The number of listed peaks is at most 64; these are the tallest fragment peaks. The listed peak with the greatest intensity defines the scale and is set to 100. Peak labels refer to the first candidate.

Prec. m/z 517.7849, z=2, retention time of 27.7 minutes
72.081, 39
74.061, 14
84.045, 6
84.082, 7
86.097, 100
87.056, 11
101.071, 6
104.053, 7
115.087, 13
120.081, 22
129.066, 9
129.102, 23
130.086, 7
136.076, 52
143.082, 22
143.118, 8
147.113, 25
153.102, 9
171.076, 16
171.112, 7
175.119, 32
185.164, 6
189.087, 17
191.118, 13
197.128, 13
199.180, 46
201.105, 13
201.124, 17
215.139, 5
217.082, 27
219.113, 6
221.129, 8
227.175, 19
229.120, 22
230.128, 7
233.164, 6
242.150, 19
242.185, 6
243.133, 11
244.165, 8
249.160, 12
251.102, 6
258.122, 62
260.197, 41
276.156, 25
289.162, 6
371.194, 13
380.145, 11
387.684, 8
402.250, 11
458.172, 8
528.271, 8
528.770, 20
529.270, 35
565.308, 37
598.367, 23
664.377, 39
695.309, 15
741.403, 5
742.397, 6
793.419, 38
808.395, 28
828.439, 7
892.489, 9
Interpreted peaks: 175.119 y1 +R; 289.162 y2 +N; 402.250 y3 +I; 565.308 y4 +Y; 664.377 y5 +V; 793.419 y6 +E; 892.489 y7 +V; 143.082 b2 +AA; 242.150 b3 +V; 371.194 b4 +E; 115.087 a2; 72.081 Imm-V; 84.045 Imm-E-H2O; 86.097 Imm-L/I; 87.056 Imm-N; 136.076 Imm-Y
Candidate: AAVEVYINR
Estimated confidence: confident
Alternatives: none
Modified residues: none
Elemental formula: C46H75N13O14
Calculated monoisotopic mass: 1033.5556 Da
Matched intensity: 38%
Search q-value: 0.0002

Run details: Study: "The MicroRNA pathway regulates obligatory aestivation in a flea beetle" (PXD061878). Biological source: Psylliodes chrysocephalus. Conditions of this sample: material: whole body, adult females (pool of 4). Proteolysis: trypsin. Mass spectrometer: Q Exactive. Fragmentation method: HCD.